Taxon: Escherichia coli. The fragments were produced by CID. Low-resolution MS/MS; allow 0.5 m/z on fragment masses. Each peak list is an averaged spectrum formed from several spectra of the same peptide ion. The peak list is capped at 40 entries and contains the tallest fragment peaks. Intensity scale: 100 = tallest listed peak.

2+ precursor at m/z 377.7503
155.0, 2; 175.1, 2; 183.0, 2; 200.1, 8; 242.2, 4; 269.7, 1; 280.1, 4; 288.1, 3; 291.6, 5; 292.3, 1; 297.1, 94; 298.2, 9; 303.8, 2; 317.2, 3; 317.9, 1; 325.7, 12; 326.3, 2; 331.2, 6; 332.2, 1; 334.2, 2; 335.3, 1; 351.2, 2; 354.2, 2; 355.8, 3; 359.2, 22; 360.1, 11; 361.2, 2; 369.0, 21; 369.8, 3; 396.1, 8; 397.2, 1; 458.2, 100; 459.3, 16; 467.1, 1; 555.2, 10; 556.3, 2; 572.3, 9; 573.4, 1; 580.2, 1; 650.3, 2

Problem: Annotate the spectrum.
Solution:
200.1 → b2
280.1 → b3-NH3
288.1 → y2
297.1 → b3
354.2 → b4
369.0 → parent-H2O++
458.2 → y4
459.3 → y4 isotope
555.2 → y5
556.3 → y5 isotope

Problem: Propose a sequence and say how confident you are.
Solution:
  AKPGLLR (90%)